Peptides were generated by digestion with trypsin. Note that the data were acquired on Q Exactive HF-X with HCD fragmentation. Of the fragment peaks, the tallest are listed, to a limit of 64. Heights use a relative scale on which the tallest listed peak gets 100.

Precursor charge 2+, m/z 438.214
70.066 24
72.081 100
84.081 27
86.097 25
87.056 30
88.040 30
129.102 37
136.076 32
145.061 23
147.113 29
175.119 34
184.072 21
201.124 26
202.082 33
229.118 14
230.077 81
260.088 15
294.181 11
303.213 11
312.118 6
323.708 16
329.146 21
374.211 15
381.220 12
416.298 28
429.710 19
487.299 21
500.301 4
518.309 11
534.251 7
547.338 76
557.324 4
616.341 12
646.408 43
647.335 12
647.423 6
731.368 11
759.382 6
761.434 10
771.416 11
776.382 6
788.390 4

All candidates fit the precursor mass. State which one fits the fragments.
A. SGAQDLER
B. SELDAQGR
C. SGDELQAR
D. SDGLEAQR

Candidate C: SGDELQAR. Matching b and y ions: 4 for A, 2 for B, 8 for C and 5 for D.

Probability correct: 99%
Interpreted peaks:
immonium L/I 86.097
immonium D 88.040
b2+ 145.061
y1+ 175.119
b3+ 260.088
y3+ 374.211
y4+ 487.299
y5+ 616.341
y6+ 731.368
y7+ 788.390
Probably co-isolated: NDVMIRK (2+, m/z 438.24): y1+ 147.113, b2+ 230.077, y2+ 303.213, b3+ 329.146, y3+ 416.298, y4+ 547.338, y5+ 646.408, y6+ 761.434